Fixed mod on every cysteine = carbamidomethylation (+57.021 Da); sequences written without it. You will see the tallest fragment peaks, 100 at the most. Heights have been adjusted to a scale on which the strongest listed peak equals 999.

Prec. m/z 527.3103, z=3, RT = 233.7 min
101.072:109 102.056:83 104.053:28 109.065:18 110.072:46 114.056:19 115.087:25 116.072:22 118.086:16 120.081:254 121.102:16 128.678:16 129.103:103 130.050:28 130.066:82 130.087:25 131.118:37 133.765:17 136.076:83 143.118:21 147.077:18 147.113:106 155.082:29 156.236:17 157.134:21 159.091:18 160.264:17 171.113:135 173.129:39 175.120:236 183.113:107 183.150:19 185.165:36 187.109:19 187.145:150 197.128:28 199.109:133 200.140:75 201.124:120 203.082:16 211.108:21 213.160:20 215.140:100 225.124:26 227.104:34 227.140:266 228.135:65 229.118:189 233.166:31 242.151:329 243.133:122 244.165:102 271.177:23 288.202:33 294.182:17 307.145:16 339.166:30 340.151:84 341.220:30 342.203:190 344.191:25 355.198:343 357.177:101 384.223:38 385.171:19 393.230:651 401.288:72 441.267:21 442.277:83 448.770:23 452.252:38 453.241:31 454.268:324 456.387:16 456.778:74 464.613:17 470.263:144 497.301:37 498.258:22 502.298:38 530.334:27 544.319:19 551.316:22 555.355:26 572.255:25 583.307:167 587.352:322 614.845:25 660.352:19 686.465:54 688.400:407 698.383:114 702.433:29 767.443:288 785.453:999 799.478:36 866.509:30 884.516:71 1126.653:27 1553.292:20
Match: [+42.0106]-ALQVELVPTGEIIR
Est. probability: 99%
PTMs: acetylation on the N-terminus
Molecular formula: C71H122N18O22
Monoisotopic mass: 1578.8981 Da
Intensity explained: 72%
From protein: Unconventional myosin-Ic (MYO1C, O00159)
Taxon: Homo sapiens
Neutral mass: 1578.909 Da
Matched peaks:
ion	m/z
immonium Q	101.07
immonium E	102.06
b1	114.06
int PT-CO	171.11
y1	175.12
int LV-CO	185.17
int VP	197.13
int PT	199.11
int QV-CO	200.14
int VE-CO	201.12
int VE-H2O	211.11
int LV	213.16
int EL-CO	215.14
int EL-H2O	225.12
b2	227.14
int QV	228.14
int VE	229.12
int LQ	242.15
int EL	243.13
y2-NH3	271.18
y2	288.20
y5^2	294.18
int QVE-H2O	339.17
int LQV	341.22
int VEL	342.20
b3	355.20
int QVE	357.18
y7-H2O^2	384.22
int PTGE	385.17
y7^2	393.23
y3	401.29
b4	454.27
int LQVE	470.26
int PTGEI	498.26
y4	530.33
b5	583.31
y5	587.35
y6	688.40
y7-H2O	767.44
y7	785.45
y8-H2O	866.51
y8	884.52
y10	1126.65

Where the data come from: The sample material stems from Homo sapiens. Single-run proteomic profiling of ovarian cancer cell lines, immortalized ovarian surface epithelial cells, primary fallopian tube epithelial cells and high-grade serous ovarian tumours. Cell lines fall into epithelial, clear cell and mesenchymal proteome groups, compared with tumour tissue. The sample: material: cell line; strain: IGROV1. The digesting enzyme was trypsin. Fragmentation | HCD.